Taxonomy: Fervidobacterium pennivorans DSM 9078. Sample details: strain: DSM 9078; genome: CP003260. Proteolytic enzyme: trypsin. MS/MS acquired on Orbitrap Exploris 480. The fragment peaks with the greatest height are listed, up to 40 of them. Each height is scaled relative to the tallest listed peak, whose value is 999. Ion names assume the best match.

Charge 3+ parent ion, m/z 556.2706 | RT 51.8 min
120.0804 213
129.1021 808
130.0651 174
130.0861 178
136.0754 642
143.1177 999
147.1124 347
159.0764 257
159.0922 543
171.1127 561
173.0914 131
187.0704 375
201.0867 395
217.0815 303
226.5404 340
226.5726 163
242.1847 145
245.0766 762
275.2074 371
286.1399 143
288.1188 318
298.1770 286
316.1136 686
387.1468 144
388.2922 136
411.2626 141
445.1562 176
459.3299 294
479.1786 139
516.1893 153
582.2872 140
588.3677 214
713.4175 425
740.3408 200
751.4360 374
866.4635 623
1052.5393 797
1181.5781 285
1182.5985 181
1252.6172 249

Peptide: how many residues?
It contains 14 residues.

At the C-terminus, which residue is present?
That is lysine (K).

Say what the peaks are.
y_1 +K	147.1124
y_2 +K	275.2074
y_3 +L	388.2922
y_4 +A	459.3299
y_5 +E	588.3677
y_6 +Y	751.4360
y_7 +D	866.4635
y_8 +W	1052.5393
y_9 +E	1181.5781
y_10 +A	1252.6172
b_2 +VA	171.1127
b_3 +D	286.1399
y_1-H2O	129.1021
y_1-NH3	130.0861
y_9-H2O²⁺	582.2872
y_12-NH3²⁺	740.3408
a_2	143.1177
internal-AD-CO	159.0764
internal-EA-CO	173.0914
internal-AD	187.0704
internal-EA	201.0867
internal-DE-CO	217.0815
internal-LK	242.1847
internal-DE	245.0766
internal-ADE	316.1136
internal-DEAE	445.1562
internal-DYEA	479.1786
immonium Y	136.0754
immonium W	159.0922

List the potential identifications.
VADEAEWDYEALKK, probability 99%